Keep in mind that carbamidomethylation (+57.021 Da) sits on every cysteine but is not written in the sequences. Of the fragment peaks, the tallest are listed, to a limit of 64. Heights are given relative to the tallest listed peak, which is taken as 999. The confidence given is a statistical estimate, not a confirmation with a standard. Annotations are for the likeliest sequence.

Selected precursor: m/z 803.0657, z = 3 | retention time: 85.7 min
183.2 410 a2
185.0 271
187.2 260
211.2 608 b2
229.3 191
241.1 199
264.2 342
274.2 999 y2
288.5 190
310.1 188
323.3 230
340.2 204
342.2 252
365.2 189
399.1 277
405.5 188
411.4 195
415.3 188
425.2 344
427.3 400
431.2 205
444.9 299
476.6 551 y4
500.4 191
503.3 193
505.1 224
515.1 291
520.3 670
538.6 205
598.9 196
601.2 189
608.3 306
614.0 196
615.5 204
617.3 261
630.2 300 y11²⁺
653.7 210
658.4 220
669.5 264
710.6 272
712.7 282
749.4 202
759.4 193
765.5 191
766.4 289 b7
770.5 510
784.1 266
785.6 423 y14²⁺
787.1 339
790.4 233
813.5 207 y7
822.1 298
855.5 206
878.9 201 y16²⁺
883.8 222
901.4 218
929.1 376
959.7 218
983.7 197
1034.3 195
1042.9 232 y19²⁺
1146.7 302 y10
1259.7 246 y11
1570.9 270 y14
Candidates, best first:
1. LPIEVVDAPDVIGM(+15.99)EEHASDVR: 90%
Matched intensity: 28% | Bond coverage: 10 of 21 | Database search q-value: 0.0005 | Species: Deinococcus radiodurans | Order not shown by the fragments: L1-P2, E4-V6, P9-V11, G13-E15, E16-A18, S19-D20, V21-R22

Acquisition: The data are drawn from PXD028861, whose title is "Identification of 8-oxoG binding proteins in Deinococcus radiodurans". Sampled organism(s): Deinococcus radiodurans R1 = ATCC 13939 = DSM 20539. Sample details: strain: R1 (ATCC 13939); material: whole-cell lysate; genotype: wild type; treatment: 8-oxoG-modified RNA bait; medium: TGY; time: harvested at OD600 0.8; extract: RNA affinity pull-down eluate. Protein digestion was performed with trypsin. The data were collected using HCD fragmentation. The fragment scans are low resolution (about ±0.5 m/z).